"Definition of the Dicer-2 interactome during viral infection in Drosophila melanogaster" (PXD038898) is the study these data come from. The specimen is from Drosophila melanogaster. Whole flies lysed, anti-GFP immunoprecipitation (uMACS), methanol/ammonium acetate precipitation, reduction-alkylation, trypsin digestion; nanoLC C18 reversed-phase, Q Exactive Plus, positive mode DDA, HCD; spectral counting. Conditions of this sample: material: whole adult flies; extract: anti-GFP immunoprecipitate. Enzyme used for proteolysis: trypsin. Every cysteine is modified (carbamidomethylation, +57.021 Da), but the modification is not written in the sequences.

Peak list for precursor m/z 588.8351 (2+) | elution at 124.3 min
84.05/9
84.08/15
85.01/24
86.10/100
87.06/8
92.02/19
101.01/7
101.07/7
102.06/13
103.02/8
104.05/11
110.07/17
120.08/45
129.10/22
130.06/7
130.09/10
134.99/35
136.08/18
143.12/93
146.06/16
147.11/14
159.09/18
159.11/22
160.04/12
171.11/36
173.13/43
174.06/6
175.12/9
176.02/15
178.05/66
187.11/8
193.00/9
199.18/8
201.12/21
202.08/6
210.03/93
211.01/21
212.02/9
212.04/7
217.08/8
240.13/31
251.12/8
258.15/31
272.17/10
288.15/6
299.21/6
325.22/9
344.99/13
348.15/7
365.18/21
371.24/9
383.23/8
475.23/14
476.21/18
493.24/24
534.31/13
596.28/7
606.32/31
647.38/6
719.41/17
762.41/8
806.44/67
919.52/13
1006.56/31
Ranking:
1. GISLSLIQW(+31.99)K 0.90
PTMs: dioxidation on W9
Theoretical neutral mass: 1175.6550 Da
Bond coverage: 8 of 9
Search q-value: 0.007
Protein match: RNA polymerase II transcriptional coactivator (Ssb-c31a, Q9VLR5)
Position in protein: 86-95
Taxon: Drosophila melanogaster
Neutral mass: 1175.656 Da
Residues the ladder does not order: G1-I2
Labelled peaks: 147.11 (y1); 365.18 (y2); 493.24 (y3); 606.32 (y4); 719.41 (y5); 806.44 (y6); 919.52 (y7); 1006.56 (y8); 171.11 (b2); 258.15 (b3); 129.10 (y1-18); 130.09 (y1-17); 348.15 (y2-17); 475.23 (y3-18); 476.21 (y3-17); 240.13 (b3-18); 143.12 (a2); 173.13 (IS-28 internal); 201.12 (IS internal); 288.15 (SLS internal); 84.05 (imm(Q-17)); 84.08 (imm(K-17)); 86.10 (imm(L/I)); 101.07 (imm(Q)); 159.09 (imm(W))